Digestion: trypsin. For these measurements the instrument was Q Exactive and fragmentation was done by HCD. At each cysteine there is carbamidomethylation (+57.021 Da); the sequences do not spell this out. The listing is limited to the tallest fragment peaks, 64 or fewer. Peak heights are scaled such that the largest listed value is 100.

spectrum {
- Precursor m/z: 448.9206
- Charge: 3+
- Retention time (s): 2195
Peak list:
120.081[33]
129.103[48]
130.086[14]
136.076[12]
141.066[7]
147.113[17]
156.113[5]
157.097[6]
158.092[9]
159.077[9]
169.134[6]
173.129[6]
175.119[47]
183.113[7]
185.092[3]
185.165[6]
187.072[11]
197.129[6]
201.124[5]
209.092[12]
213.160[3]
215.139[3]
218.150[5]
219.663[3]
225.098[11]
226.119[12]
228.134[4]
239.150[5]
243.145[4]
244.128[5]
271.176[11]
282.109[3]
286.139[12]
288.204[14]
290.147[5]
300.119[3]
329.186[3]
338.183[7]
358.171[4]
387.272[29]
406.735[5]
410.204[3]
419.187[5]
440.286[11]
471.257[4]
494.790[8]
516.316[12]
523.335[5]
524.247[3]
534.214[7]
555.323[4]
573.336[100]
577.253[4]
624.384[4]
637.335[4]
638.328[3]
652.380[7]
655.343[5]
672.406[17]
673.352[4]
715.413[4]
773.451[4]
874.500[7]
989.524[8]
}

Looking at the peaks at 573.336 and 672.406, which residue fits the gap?
The gap amounts to 99.070; the matching residue is valine (V) at residue mass 99.068.

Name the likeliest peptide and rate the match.
INKDTTVGEVIR (very high, 99%)

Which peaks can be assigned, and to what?
129.103,VG-CO internal
157.097,VG internal
158.092,y1-NH3
159.077,GE-CO internal
173.129,TV-CO internal
175.119,y1
183.113,TV-H2O internal
185.165,VI-CO internal
187.072,GE internal
201.124,TV internal
213.160,VI internal
228.134,b2
243.145,NK internal
244.128,KD internal
271.176,y2-NH3
286.139,VGE internal
288.204,y2
358.171,NKD internal
387.272,y3
471.257,b4
516.316,y4
555.323,y5-H2O
573.336,y5
655.343,b6-H2O
672.406,y6
673.352,b6
773.451,y7
874.500,y8
989.524,y9

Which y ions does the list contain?
y1, y2, y3, y4, y5, y6, y7, y8 and y9.

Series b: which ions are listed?
b2, b4 and b6.